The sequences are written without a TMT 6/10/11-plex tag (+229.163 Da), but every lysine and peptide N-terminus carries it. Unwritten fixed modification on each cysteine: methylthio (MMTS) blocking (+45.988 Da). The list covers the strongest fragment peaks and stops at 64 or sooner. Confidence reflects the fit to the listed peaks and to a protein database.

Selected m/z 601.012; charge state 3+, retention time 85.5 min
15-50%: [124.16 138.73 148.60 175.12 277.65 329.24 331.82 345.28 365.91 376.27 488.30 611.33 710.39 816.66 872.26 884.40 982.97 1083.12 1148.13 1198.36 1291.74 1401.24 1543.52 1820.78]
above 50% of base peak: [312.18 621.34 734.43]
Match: VYELPFLVALDHR
Confidence: 99%
Modified residues: only the fixed ones
Chemical formula: C83[13C]4H134N19[15N]O21
Monoisotopic mass: 1800.0137 Da
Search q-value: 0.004
Protein match: Diacylglycerol lipase-beta (DAGLB, A0A5F9CGV5)
Position in protein: 276-288
Protein's organism: Oryctolagus cuniculus
Residues whose order the peaks leave open: Y2-E3, P5-L7, A9-D11
Fragment assignments: 175.12 (y1) | 312.18 (y2) | 329.24 (b1) | 611.33 (y5) | 621.34 (b3) | 710.39 (y6) | 734.43 (b4)

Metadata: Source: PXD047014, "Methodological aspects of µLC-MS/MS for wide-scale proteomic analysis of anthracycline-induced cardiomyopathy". In terms of species, the sample is from Oryctolagus cuniculus. Conditions of this sample: strain: New Zealand White; material: left ventricular myocardium; tmt channels: daunorubicin-treated and saline control, 3 animals each. Proteins were subjected to digestion with trypsin. The instrument was Q Exactive, and the fragmentation method was HCD.